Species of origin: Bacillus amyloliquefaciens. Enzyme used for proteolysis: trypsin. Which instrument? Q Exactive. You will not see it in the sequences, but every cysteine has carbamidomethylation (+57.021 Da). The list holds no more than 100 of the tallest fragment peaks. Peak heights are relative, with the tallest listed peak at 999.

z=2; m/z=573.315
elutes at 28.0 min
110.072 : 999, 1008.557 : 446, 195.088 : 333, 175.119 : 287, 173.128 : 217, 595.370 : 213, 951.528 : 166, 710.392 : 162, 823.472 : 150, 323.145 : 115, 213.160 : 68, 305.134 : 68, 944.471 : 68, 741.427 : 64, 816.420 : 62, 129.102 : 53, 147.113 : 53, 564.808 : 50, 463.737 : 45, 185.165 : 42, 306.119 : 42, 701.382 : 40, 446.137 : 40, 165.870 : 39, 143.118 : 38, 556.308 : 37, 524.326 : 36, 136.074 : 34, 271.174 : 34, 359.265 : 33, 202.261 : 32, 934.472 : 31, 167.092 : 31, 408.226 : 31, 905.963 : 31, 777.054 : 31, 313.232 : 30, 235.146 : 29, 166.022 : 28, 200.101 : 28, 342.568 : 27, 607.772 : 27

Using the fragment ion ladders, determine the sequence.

At charge 2+, a precursor m/z of 573.315 gives a neutral mass of 1144.615 Da.

The y-ion series, read from the C-terminus, with a start of 19.018 (water plus a proton):
y1 175.119: +156.101 = R
y(n) 524.326: +349.207 = residues not identified by this step
y(n) 595.370: +71.044 = A
y(n) 710.392: +115.022 = D
y(n) 823.472: +113.080 = L/I
y(n) 951.528: +128.056 = Q
y(n) 1008.557: +57.029 = G
From the final y ion to the full peptide (MH+): 137.07 = H

Series: b; read from: N-terminus; start: a proton (1.007):
b2 195.088: +194.081 = perhaps G + H (order unknown)
b3 323.145: +128.057 = Q

Result: HGQLDA<gap 349.207>R, incomplete where a mass is shown. L = Leu or Ile.

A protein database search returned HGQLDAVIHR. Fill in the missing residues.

- VIH: calculated 349.211, observed 349.207
Whole peptide: calculated 1144.610 Da, measured 1144.615.

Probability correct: 0.99
Assignments:
Imm-H	110.072
y9	1008.557
b2	195.088
y1	175.119
y5	595.370
y8	951.528
y6	710.392
y7	823.472
b3	323.145
int(VI)	213.160
b3-H2O	305.134
precursor-NH3 2+	564.808
int(VI-CO)	185.165
b3-NH3	306.119
y4	524.326
a2	167.092